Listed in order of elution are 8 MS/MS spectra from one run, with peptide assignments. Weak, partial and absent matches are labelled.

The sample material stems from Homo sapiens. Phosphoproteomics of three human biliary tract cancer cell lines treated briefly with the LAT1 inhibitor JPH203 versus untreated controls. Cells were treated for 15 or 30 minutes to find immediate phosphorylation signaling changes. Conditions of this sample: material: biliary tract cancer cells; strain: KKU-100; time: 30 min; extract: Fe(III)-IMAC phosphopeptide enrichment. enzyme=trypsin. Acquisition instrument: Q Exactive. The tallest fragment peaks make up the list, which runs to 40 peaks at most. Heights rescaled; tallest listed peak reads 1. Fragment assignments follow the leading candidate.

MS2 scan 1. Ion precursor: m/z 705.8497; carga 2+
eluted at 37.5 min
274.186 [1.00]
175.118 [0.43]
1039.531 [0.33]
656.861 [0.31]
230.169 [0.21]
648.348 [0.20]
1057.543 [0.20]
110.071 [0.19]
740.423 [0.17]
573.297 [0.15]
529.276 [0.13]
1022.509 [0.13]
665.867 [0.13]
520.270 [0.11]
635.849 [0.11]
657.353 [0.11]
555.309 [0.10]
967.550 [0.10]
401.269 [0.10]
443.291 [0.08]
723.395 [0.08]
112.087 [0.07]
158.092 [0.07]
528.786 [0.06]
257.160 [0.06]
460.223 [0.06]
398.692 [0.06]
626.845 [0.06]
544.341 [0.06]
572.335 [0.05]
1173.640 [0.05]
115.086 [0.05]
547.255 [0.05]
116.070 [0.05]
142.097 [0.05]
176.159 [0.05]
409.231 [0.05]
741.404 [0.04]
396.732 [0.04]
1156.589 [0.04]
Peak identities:
| m/z | ion |
|---|---|
| 274.19 | y2 |
| 175.12 | y1 |
| 1039.53 | b8-H3PO4 |
| 656.86 | parent-H3PO4 2+ |
| 230.17 | cleaved tag |
| 740.42 | b5-H3PO4 |
| 573.30 | y5 |
| 520.27 | b8-H3PO4 2+ |
| 555.31 | b3-NH3 |
| 443.29 | b2 |
| 112.09 | Imm-R-NH3 |
| 158.09 | y1-NH3 |
| 257.16 | y2-NH3 |
| 544.34 | a3 |
| 572.34 | b3 |
Possible peptides:
1. [TMT6plex]-GREVS[Phospho]PSDVR (confidence 0.98)
Chemical formula: C52[13C]4H97N17[15N]O22P
Calculated monoisotopic mass: 1409.6867 Da
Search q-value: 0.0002
Residues whose order the peaks leave open: G1-R2, V4-S5, P6-D8

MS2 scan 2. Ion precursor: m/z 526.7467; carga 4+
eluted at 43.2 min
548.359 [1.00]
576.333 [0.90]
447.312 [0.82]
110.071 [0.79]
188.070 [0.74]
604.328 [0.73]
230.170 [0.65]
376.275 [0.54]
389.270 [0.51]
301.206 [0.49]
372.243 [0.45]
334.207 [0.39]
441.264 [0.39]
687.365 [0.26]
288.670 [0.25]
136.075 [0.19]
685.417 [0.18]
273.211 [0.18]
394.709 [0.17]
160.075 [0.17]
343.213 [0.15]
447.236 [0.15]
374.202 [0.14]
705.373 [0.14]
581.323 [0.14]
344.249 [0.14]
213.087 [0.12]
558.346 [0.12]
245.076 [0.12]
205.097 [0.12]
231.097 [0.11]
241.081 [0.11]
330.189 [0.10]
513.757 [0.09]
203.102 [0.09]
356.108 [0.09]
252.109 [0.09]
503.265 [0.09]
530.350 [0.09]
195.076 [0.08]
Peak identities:
| m/z | ion |
|---|---|
| 548.36 | y3 |
| 447.31 | y2 |
| 110.07 | Imm-H |
| 604.33 | b4-H3PO4 |
| 230.17 | cleaved tag |
| 376.28 | y1 |
| 301.21 | b1 |
| 372.24 | b2 |
| 334.21 | y4-H2O 2+ |
| 441.26 | b3-H3PO4 |
| 136.08 | Imm-Y |
| 685.42 | y4 |
| 273.21 | a1 |
| 343.21 | y4 2+ |
| 705.37 | b5-H3PO4 |
| 344.25 | a2 |
| 213.09 | TE-H2O internal |
| 245.08 | ED internal |
| 231.10 | TE internal |
| 513.76 | y7-NH3 2+ |
| 203.10 | TE-CO internal |
| 252.11 | NH internal |
| 530.35 | y3-H2O |
Possible peptides:
1. [TMT6plex]-AAS[Phospho]YTEEDENHTAK[TMT6plex] (confidence 0.95)
Chemical formula: C80[13C]8H137N20[15N]2O35P
Calculated monoisotopic mass: 2102.9563 Da
Residues whose order the peaks leave open: S3-N10

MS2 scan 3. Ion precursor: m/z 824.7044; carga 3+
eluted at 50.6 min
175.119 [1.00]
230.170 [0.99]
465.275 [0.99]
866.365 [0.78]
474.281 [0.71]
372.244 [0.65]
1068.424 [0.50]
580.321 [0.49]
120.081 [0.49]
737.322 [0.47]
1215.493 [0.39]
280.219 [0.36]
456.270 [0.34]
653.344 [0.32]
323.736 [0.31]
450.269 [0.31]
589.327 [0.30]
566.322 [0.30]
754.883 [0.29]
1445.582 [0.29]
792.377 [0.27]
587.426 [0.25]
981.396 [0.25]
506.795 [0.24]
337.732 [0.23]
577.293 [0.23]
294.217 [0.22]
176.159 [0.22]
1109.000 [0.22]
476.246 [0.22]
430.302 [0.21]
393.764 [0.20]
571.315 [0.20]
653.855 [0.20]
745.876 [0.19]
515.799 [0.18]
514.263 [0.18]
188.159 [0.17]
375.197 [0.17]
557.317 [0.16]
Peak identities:
| m/z | ion |
|---|---|
| 175.12 | y1 |
| 230.17 | cleaved tag |
| 465.28 | b5-H3PO4 2+ |
| 866.37 | y7 |
| 372.24 | b3-H3PO4 2+ |
| 1068.42 | y9 |
| 580.32 | b7-H3PO4 2+ |
| 120.08 | Imm-F |
| 737.32 | y6 |
| 1215.49 | y10 |
| 754.88 | b10-H3PO4 2+ |
| 1445.58 | y12 |
| 587.43 | b1 |
| 981.40 | y8 |
| 337.73 | b2 2+ |
| 577.29 | y5 |
| 294.22 | b1 2+ |
| 476.25 | y4 |
| 653.86 | b8-H3PO4 2+ |
| 515.80 | b6-H3PO4 2+ |
| 514.26 | b5 2+ |
| 375.20 | y3 |
Possible peptides:
1. [TMT6plex]-K[TMT6plex]SS[Phospho]ADTEFSDEC[Carbamidomethyl]TTAER (confidence 0.95)
Chemical formula: C92[13C]8H161N24[15N]2O42PS
Calculated monoisotopic mass: 2471.0929 Da
Residues whose order the peaks leave open: S3-D5, T6-E7, A15-E16

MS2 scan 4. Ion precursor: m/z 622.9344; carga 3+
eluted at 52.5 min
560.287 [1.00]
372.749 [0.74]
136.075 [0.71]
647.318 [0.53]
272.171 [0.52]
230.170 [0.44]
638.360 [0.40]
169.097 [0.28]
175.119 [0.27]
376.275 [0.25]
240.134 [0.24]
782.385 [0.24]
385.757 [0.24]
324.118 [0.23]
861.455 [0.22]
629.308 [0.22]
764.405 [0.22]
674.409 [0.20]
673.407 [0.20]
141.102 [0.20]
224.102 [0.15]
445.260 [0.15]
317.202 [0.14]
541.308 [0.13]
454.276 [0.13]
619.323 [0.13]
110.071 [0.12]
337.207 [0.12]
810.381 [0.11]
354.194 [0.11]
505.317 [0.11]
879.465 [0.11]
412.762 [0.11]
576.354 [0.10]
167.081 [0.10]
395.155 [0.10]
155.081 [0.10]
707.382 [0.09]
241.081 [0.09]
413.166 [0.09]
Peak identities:
| m/z | ion |
|---|---|
| 560.29 | b3 |
| 136.08 | Imm-Y |
| 647.32 | b4 |
| 272.17 | y2 |
| 230.17 | cleaved tag |
| 638.36 | y6-H3PO4 |
| 175.12 | y1 |
| 782.39 | a5 |
| 629.31 | b4-H2O |
| 445.26 | b2 |
| 317.20 | b1 |
| 541.31 | y5-H3PO4 |
| 454.28 | y4-H3PO4 |
| 619.32 | a4 |
| 810.38 | b5 |
| 155.08 | PG internal |
Possible peptides:
1. [TMT6plex]-SQDSYPGS[Phospho]PSLS[Phospho]PR (confidence 0.90)
2. [TMT6plex]-SQDSY[Phospho]PGSPSLS[Phospho]PR (confidence 0.05)
Same sequence; the site is what is uncertain.
Chemical formula: C70[13C]4H118N19[15N]O32P2
Calculated monoisotopic mass: 1865.7801 Da
Residues whose order the peaks leave open: P6-S12

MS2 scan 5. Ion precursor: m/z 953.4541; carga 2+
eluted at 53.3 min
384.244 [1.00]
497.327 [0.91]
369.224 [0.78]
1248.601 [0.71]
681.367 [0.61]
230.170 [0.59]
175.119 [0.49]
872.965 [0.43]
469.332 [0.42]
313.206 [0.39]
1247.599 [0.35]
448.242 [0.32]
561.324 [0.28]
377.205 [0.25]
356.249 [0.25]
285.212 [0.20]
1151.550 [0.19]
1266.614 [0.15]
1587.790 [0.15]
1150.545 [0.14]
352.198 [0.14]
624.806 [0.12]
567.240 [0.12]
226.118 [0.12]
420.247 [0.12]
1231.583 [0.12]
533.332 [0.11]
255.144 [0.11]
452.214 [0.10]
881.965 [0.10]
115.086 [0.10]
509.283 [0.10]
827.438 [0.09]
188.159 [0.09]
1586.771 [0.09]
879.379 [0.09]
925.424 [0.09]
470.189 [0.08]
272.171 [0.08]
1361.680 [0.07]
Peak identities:
| m/z | ion |
|---|---|
| 384.24 | b2-CH4SO |
| 497.33 | b3-CH4SO |
| 369.22 | y3 |
| 681.37 | y7-H3PO4 |
| 230.17 | cleaved tag |
| 175.12 | y1 |
| 1247.60 | y12-H3PO4 |
| 448.24 | b2 |
| 561.32 | b3 |
| 377.21 | b1 |
| 1151.55 | y11-H3PO4 13C |
| 1150.55 | y11-H3PO4 |
| 352.20 | y3-NH3 |
| 567.24 | PPQED internal |
| 420.25 | a2 |
| 533.33 | a3 |
| 255.14 | y2-NH3 |
| 452.21 | PPQE internal |
| 509.28 | y5-H3PO4 |
| 470.19 | PQED internal |
| 272.17 | y2 |
Possible peptides:
1. [TMT6plex]-M[Oxidation]ALPPQEDATAS[Phospho]PPR (confidence 0.65)
2. [TMT6plex]-M[Oxidation]ALPPQEDAT[Phospho]ASPPR (confidence 0.30)
Same sequence; the site is what is uncertain.

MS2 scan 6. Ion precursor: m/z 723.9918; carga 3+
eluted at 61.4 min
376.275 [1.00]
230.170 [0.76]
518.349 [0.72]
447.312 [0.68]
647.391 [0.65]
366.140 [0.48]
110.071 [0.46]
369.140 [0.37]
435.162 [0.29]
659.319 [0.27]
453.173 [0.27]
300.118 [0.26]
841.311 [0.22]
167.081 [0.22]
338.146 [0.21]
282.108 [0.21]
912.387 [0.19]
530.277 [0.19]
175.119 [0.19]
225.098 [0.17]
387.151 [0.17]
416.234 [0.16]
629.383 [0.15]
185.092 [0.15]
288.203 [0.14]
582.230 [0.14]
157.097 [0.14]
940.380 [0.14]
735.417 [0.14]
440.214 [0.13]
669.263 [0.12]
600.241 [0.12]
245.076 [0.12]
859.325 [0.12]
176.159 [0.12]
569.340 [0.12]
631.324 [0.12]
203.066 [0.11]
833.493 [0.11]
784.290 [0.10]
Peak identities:
| m/z | ion |
|---|---|
| 376.28 | y1 |
| 230.17 | cleaved tag |
| 518.35 | y3 |
| 447.31 | y2 |
| 647.39 | y4 |
| 366.14 | b3 |
| 110.07 | Imm-H |
| 435.16 | b4-H2O |
| 453.17 | b4 |
| 841.31 | b8-H2O |
| 338.15 | a3 |
| 225.10 | HS internal |
| 629.38 | y4-H2O |
| 582.23 | b5-H2O |
| 157.10 | GV internal |
| 940.38 | b9-H2O |
| 669.26 | b6-H2O |
| 600.24 | b5 |
| 859.33 | b8 |
| 203.07 | SD internal |
| 833.49 | y6 |
| 784.29 | b7-H2O |
Possible peptides:
1. [Acetyl]-ADHSFSDGVPS[Phospho]DSVEAAK[TMT6plex] (confidence 0.55)
2. [Acetyl]-ADHSFS[Phospho]DGVPSDSVEAAK[TMT6plex] (confidence 0.40)
3. [Acetyl]-ADHSFSDGVPSDS[Phospho]VEAAK[TMT6plex] (confidence 0.05)
Same sequence; the site is what is uncertain.

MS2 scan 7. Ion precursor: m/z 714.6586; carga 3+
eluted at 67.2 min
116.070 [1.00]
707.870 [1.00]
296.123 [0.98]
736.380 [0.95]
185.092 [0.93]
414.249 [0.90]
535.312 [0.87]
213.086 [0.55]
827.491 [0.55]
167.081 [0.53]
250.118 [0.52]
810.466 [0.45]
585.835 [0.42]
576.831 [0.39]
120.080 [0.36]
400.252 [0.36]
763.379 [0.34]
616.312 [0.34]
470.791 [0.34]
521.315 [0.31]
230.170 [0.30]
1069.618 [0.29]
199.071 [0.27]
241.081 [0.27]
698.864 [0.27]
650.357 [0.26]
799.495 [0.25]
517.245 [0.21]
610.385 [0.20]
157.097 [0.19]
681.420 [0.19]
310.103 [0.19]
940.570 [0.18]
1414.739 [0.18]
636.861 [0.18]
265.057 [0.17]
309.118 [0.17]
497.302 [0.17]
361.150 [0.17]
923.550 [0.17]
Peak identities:
| m/z | ion |
|---|---|
| 116.07 | y1 |
| 707.87 | b10 2+ |
| 736.38 | b11 2+ |
| 185.09 | y2-H3PO4 |
| 414.25 | b5 2+ |
| 535.31 | b7 2+ |
| 827.49 | b5 |
| 810.47 | b5-NH3 |
| 585.84 | b8 2+ |
| 576.83 | b8-H2O 2+ |
| 470.79 | b6 2+ |
| 230.17 | cleaved tag |
| 1069.62 | b7 |
| 698.86 | b10-H2O 2+ |
| 650.36 | b9 2+ |
| 799.50 | a5 |
| 610.39 | b3-NH3 |
| 681.42 | b4-NH3 |
| 940.57 | b6 |
| 1414.74 | b10 |
| 265.06 | y2-H2O |
| 497.30 | b2-NH3 |
| 923.55 | b6-NH3 |
Possible peptides:
1. [TMT6plex]-RQLAELETEDGMQES[Phospho]P (confidence 0.99)
Chemical formula: C82[13C]4H142N22[15N]O36PS
Calculated monoisotopic mass: 2140.9551 Da
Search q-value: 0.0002
Residues whose order the peaks leave open: R1-E5, M12-S15

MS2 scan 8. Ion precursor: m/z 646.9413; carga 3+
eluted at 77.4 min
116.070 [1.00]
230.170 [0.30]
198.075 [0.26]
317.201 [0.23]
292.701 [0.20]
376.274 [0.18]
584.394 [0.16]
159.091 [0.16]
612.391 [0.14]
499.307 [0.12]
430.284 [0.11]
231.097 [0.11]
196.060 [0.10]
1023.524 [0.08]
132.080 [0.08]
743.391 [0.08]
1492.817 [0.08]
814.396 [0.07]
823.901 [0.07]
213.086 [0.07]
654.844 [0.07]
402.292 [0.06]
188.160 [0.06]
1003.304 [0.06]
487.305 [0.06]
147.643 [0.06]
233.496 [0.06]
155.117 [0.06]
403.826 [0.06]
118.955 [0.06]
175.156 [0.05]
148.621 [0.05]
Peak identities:
| m/z | ion |
|---|---|
| 116.07 | y1 |
| 230.17 | cleaved tag |
| 317.20 | b1 |
| 159.09 | Imm-W |
| 612.39 | b4-H3PO4 |
| 499.31 | b3-H3PO4 |
| 430.28 | b2 |
| 231.10 | y2 |
| 213.09 | y2-H2O |
| 402.29 | a2 |
Possible peptides:
1. [TMT6plex]-SLS[Phospho]LES[Phospho]TDRGSWDP (confidence 0.35)
2. [TMT6plex]-SLS[Phospho]LESTDRGS[Phospho]WDP (confidence 0.25)
3. [TMT6plex]-SLS[Phospho]LEST[Phospho]DRGSWDP (confidence 0.20)
Same sequence; the site is what is uncertain.